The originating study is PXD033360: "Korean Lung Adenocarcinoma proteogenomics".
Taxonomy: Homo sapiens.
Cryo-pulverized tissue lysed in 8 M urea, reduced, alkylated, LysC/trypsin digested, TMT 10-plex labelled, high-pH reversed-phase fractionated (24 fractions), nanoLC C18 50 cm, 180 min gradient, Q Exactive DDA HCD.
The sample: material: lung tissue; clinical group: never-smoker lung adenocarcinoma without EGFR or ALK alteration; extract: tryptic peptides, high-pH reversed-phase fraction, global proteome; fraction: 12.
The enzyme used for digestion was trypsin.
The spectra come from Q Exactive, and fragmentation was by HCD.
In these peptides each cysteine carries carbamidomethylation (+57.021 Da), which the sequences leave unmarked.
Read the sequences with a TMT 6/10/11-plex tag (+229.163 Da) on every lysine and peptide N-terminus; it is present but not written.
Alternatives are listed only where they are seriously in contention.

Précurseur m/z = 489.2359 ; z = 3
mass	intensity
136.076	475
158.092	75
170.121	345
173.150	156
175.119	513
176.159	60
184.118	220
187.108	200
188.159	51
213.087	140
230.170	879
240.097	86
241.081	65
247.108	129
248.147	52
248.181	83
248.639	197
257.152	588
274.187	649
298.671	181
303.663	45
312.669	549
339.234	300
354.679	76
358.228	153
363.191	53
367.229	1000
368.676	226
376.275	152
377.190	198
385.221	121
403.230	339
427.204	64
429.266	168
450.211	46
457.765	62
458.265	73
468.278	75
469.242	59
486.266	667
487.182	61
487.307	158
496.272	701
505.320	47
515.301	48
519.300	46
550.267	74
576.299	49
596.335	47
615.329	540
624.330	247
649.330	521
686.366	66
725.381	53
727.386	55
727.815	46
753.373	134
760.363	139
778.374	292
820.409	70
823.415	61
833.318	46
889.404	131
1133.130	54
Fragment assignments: [(136.076, "imm. Y"), (158.092, "y1-NH3"), (175.119, "y1"), (184.118, "b1++"), (230.170, "intact tag"), (248.639, "b2++"), (274.187, "y2"), (303.663, "b3-H2O++"), (312.669, "b3++"), (339.234, "a1"), (367.229, "b1"), (368.676, "b4-NH3++"), (377.190, "b4++"), (385.221, "y3-H2O"), (403.230, "y3"), (450.211, "b5-NH3++"), (468.278, "a2"), (486.266, "y4-CH4SO"), (496.272, "b2"), (550.267, "y4"), (596.335, "a3"), (624.330, "b3"), (649.330, "y5-CH4SO"), (725.381, "a4"), (753.373, "b4"), (778.374, "y6-CH4SO")]
Top candidate: HEQEYM[Oxidation]EVR, confident, 99%
Modified residues: oxidation on M6; Elemental formula: C59[13C]4H97N16[15N]O21S; Calculated mass: 1464.6870 Da; Precursor mass error: -0.8 ppm; Source protein: Transmembrane emp24 domain-containing protein 2 (TMED2, Q15363); Location: 146-154; Stretches of unproven order: none